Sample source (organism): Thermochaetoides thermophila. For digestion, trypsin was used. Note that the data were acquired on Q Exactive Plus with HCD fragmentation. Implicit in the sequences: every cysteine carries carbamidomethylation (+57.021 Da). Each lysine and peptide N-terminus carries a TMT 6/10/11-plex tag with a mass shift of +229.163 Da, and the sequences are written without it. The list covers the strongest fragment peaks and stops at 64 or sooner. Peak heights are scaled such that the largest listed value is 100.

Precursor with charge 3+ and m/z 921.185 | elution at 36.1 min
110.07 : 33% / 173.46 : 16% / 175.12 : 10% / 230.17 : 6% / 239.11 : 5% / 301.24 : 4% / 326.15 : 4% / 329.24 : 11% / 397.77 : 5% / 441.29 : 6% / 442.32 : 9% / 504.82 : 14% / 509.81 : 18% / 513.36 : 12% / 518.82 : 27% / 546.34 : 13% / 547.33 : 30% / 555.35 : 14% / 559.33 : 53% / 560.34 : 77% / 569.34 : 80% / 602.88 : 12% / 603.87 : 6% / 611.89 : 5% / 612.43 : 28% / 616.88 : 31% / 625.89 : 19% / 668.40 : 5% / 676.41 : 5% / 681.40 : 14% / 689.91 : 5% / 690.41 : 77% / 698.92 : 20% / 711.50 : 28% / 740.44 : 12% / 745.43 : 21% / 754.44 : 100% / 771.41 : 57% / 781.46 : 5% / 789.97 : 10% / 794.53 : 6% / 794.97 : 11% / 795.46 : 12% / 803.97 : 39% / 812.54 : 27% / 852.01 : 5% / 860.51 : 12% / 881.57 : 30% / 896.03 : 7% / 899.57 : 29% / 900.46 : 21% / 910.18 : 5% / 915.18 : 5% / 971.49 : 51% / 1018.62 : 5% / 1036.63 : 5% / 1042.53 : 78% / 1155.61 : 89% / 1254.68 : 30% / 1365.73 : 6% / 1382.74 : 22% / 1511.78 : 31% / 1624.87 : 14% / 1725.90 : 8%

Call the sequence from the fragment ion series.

The precursor is at m/z 921.185, its charge is 3+, and its neutral mass is 2760.533 Da.

y series (read from the C-terminus; start 19.018, water plus a proton):
y1 175.12: +156.10 = R
y? 559.33: +384.21 = a gap, left open
y? 771.41: +212.08 = a gap, perhaps D + P
y? 900.46: +129.05 = E
y? 971.49: +71.03 = A
y? 1042.53: +71.04 = A
y? 1155.61: +113.08 = L/I
y? 1254.68: +99.07 = V
y? 1382.74: +128.06 = Q
y? 1511.78: +129.04 = E
y? 1624.87: +113.09 = L/I
y? 1725.90: +101.03 = T
Last y -> MH+ (whole peptide): 1035.64 = a gap, left open

The b ladder begins at 1.007 (a proton) and is read from the N-terminus:
b1 329.24: +328.23 = V with the terminal +229.16
b2 442.32: +113.08 = L/I
b3 513.36: +71.04 = A
b4 612.43: +99.07 = V
b5 711.50: +99.07 = V
b6 812.54: +101.04 = T
b7 899.57: +87.03 = S
b8 1036.63: +137.06 = H

Reading, N- to C-terminus: VLAVVTSHTLEQVLAAE[212.08 Da][384.21 Da]R (unresolved stretches are given as masses). Each L may be isoleucine.

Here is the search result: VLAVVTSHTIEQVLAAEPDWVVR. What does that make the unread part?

212.08 = PD (calculated 212.080)
384.21 = WVV (calculated 384.216)
Peptide mass: 2760.538 Da (calculated).

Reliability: 99%
Ion assignments: imm(H) = 110.07; y1 = 175.12; cleaved tag = 230.17; internal HT = 239.11; a1 = 301.24; internal TSH = 326.15; b1 = 329.24; b2 = 442.32; b8-H2O(2+) = 509.81; b3 = 513.36; b8(2+) = 518.82; y4 = 559.33; b9-H2O(2+) = 560.34; b9(2+) = 569.34; b4 = 612.43; b10-H2O(2+) = 616.88; b10(2+) = 625.89; b11-H2O(2+) = 681.40; b11(2+) = 690.41; b5 = 711.50; b12-H2O(2+) = 745.43; b12(2+) = 754.44; y6 = 771.41; b6-H2O = 794.53; b13-H2O(2+) = 794.97; b13-H2O(2+) M+1 = 795.46; b13(2+) = 803.97; b6 = 812.54; b14(2+) = 860.51; b7-H2O = 881.57; b15(2+) = 896.03; b7 = 899.57; y7 = 900.46; p-H2O(3+) = 915.18; y8 = 971.49; b8-H2O = 1018.62; b8 = 1036.63; y9 = 1042.53; y10 = 1155.61; y11 = 1254.68; y12 = 1382.74; y13 = 1511.78; y14 = 1624.87; y15 = 1725.90